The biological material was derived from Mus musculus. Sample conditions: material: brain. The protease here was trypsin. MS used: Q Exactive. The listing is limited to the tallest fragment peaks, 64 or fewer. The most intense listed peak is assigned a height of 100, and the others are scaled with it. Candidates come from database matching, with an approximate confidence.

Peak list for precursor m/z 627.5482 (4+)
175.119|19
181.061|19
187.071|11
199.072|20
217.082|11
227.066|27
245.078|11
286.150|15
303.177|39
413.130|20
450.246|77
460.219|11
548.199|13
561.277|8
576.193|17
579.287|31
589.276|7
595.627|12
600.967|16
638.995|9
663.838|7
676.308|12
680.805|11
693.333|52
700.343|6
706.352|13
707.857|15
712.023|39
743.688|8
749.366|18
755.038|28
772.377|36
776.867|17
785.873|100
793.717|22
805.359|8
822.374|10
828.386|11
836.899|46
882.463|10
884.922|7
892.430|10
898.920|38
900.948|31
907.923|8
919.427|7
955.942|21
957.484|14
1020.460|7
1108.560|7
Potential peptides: {"EDEGYIKEEERPLPENEFQR": "99%"}
Modifications: none; Chemical formula: C108H163N29O40; Bond coverage: 14 of 19; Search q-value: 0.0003; Organism: Mus musculus; Precursor neutral mass: 2506.164 Da; Order taken from the database: E1-D2, G4-Y5, E10-L13
Labelled peaks: b13-H2O++ = 785.873 | y3 = 450.246 | y5 = 693.333 | y13++ = 836.899 | y2 = 303.177 | y17+++ = 712.023 | b15-H2O++ = 898.920 | y12++ = 772.377 | y4 = 579.287 | y14++ = 900.948 | y18+++ = 755.038 | b2-H2O = 227.066 | b16-H2O++ = 955.942 | b4-H2O = 413.130 | y1 = 175.119 | b5-H2O = 576.193 | y14+++ = 600.967 | y2-NH3 = 286.150 | y11++ = 707.857 | y15++ = 957.484 | y5-NH3 = 676.308 | int. EG = 187.071 | a2 = 217.082 | b2 = 245.078 | y7++ = 460.219 | b11-H2O++ = 680.805 | y13-NH3++ = 828.386 | y6 = 822.374 | y14-NH3++ = 892.430 | y4-H2O = 561.277 | b15++ = 907.923 | y7 = 919.427 | b17-H2O++ = 1020.460